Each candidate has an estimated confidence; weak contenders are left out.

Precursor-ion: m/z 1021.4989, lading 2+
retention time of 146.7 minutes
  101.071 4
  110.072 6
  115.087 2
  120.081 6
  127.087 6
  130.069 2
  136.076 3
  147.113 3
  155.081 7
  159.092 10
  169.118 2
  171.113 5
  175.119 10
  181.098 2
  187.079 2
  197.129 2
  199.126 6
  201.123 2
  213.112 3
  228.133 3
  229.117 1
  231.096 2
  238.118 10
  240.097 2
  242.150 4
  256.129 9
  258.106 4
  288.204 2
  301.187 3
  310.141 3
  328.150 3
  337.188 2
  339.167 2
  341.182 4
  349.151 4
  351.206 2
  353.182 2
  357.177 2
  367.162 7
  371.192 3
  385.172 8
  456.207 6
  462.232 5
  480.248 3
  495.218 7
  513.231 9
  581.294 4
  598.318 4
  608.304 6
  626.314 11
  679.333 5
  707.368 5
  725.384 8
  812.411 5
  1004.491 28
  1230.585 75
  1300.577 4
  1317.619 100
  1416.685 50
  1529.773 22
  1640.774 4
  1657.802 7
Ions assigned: 175.119 y1, 288.204 y2, 679.333 y5, 1004.491 y8, 1230.585 y10, 1317.619 y11, 1416.685 y12, 1529.773 y13, 155.081 b2, 256.129 b3, 385.172 b4, 513.231 b5, 626.314 b6, 725.384 b7, 812.411 b8, 238.118 b3-18, 367.162 b4-18, 495.218 b5-18, 608.304 b6-18, 707.368 b7-18, 127.087 a2, 228.133 a3, 357.177 a4, 598.318 a6, 201.123 internal EV-28, 229.117 internal EV, 231.096 internal TE, 242.150 internal QL, 310.141 internal PTE-18, 328.150 internal PTE, 353.182 internal EQL-18, 371.192 internal EQL, 456.207 internal PTEQ, 101.071 Q immonium
Peptide call: GPTEQLVSPEPEVC[+45.9877]EILR, 99%
Calculated mass: 2040.9860 Da
Error: -1.4 ppm
Intensity explained: 80%
Backbone bonds with an ion: 11 of 17
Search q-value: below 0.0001
Neutral mass: 2040.983 Da

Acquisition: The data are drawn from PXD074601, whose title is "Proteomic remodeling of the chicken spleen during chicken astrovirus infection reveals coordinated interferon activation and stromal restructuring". Source organism: Gallus gallus. The sample: strain: specific-pathogen-free White Leghorn; material: spleen; time: 4 days post-infection. Protein digestion was performed with trypsin. The instrument used was Q Exactive.